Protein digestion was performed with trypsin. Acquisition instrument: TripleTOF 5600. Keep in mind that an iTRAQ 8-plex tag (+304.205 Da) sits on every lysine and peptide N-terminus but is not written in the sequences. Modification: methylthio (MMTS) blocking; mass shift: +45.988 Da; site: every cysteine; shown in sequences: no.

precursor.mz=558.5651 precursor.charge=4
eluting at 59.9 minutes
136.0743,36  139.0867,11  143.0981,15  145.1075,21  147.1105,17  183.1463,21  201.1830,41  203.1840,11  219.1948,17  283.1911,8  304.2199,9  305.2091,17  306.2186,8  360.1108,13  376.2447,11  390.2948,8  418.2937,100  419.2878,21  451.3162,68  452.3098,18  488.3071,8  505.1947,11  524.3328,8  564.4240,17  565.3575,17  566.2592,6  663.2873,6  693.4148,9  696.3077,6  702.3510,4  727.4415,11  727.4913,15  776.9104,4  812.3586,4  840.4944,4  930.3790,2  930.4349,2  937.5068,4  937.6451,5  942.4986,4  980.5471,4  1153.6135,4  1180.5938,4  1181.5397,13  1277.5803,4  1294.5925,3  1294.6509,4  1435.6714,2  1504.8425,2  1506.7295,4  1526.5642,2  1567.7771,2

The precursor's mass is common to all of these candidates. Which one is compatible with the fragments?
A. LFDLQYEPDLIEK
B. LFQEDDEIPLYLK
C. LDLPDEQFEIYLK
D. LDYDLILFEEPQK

B, that is, LFQEDDEIPLYLK.

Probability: 99%
Matched peaks:
- 451.32: y1
- 418.29: b1
- 565.36: b2
- 693.41: b3
- 937.51: b5
- 1181.54: b7
- 1294.65: b8
- 390.29: a1
- 136.07: imm. Y
- 305.21: tag ion